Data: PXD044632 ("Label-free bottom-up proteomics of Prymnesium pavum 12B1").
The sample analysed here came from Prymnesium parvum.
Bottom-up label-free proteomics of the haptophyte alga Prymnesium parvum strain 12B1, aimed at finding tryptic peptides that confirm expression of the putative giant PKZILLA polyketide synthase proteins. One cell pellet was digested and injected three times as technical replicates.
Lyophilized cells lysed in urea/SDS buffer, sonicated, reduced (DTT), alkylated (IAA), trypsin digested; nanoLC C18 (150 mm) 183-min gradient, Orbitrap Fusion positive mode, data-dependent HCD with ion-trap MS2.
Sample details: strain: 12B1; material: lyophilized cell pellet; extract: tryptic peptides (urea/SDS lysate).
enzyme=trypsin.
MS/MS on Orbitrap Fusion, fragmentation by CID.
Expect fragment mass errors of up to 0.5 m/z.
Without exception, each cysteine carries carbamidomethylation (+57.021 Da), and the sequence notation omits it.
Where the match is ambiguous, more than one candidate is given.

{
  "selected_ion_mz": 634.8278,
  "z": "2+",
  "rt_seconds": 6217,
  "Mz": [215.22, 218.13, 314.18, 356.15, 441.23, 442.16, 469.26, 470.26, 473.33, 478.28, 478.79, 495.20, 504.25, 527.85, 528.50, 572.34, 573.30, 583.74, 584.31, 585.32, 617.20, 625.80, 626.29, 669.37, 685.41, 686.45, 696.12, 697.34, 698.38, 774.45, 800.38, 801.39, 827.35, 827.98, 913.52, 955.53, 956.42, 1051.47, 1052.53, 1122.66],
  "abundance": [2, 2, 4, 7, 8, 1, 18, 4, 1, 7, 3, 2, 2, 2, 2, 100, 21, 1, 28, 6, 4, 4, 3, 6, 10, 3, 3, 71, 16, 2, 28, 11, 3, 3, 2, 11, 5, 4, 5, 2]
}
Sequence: [Gln->pyro-Glu]-QLMIDIPEAQK
Confidence: confident, 98%
Modified residues: cyclisation to pyroglutamate on the N-terminus
Molecular formula: C56H93N13O18S
Calculated monoisotopic mass: 1267.6482 Da
Mass error: -5.7 ppm
Bonds covered: 4 of 10
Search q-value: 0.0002
Observed mass: 1267.641 Da
Fragment annotation:
ion	m/z
y5	572.34
y6	685.41
y7	800.38
y8	913.52
b3	356.15
b4	469.26
b5	584.31
b6	697.34
a4	441.23
a6	669.37
parent-H2O²⁺	625.80
b4+i	470.26
y5+i	573.30
b5+i	585.32
y6+i	686.45
b6+i	698.38
y7+i	801.39